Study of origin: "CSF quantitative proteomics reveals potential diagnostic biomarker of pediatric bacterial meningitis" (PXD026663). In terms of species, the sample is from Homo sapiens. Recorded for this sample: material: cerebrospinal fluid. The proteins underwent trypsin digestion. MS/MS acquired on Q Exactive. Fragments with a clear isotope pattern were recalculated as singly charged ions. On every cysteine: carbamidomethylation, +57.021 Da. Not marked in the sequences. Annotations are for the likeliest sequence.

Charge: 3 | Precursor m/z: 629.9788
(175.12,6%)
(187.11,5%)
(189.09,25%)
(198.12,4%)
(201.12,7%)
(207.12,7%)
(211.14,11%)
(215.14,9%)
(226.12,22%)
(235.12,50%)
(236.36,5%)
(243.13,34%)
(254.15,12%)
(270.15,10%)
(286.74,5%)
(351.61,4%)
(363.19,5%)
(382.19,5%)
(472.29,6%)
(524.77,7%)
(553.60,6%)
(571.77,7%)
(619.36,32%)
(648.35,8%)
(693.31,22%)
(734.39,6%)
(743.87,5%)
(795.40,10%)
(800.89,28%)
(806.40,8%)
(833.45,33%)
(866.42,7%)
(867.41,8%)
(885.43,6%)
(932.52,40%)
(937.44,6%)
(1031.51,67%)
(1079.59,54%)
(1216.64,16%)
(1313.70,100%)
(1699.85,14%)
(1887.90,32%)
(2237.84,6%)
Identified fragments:
175.12 y(1)
187.11 internal SV
189.09 b(2)
201.12 internal LS
207.12 internal PH-28
211.14 internal PL
235.12 internal PH
270.15 b(3)-18
382.19 internal PHF
472.29 y(4)
619.36 y(5)
648.35 y(11)-18^2
734.39 y(6)
800.89 y(14)^2
833.45 y(7)
885.43 y(16)-17^2
932.52 y(8)
1079.59 y(9)
1216.64 y(10)
1313.70 y(11)
1699.85 y(15)
Proposed peptide: TSVDGDPHFVVDFPLSR - 0.99
PTMs: none; Elemental formula: C85H126N22O27; Mass error: -0.9 ppm; Intensity explained: 62%; Bond coverage: 11 of 16; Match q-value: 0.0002; Protein: Inter-alpha-trypsin inhibitor heavy chain H5 (ITIH5, Q86UX2); Residues: 676-692; Taxon: Homo sapiens; Precursor neutral mass: 1886.915 Da